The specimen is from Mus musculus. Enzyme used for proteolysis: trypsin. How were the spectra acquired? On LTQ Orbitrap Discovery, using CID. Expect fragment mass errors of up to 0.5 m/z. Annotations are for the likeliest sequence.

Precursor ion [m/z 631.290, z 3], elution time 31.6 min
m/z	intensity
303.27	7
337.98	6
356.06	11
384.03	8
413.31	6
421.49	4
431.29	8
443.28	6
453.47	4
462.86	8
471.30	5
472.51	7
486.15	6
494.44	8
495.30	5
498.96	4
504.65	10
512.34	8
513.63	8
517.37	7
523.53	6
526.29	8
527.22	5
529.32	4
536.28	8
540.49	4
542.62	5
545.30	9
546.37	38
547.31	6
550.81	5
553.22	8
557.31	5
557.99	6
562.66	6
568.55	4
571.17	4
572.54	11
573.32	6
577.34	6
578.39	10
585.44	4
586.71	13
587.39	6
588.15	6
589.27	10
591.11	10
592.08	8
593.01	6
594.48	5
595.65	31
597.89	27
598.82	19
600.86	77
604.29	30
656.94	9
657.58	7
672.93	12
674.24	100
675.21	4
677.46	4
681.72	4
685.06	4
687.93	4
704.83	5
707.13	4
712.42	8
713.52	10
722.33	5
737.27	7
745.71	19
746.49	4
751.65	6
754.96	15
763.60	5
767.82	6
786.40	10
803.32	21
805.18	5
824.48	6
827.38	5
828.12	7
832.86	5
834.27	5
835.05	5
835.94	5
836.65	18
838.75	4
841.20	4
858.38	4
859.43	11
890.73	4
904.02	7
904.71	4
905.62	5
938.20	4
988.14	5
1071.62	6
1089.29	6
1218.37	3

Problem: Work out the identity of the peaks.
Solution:
- 303.27: y2+
- 431.29: y3+
- 546.37: y4+
- 674.24: y5+
- 803.32: y6+
- 591.11: y9++
- 754.96: y12++
- 836.65: y13++
- 384.03: b2+
- 512.34: b3+
- 712.42: b5+
- 545.30: b8++
- 859.43: b13++
- 600.86: b9-H2O++
- 356.06: a2+
- 786.40: b12-H2O++ or y6-NH3+
- 547.31: y4+ iso1
- 675.21: y5+ iso1

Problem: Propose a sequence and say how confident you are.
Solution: (+57.02)-YYKLSEM(+15.99)TEQDQQR, 0.85

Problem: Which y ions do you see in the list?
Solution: y2, y3, y4, y5, y6, y9, y12 and y13.

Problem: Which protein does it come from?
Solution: Creatine kinase S-type, mitochondrial (Ckmt2, Q6P8J7), residues 207 to 220.

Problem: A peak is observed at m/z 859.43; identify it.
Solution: The signal at m/z 859.43 is annotated b13++: the first 13 residues (YYKLSEMTEQDQQ), charge 2+.

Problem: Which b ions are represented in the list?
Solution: b2, b3, b5, b8 and b13.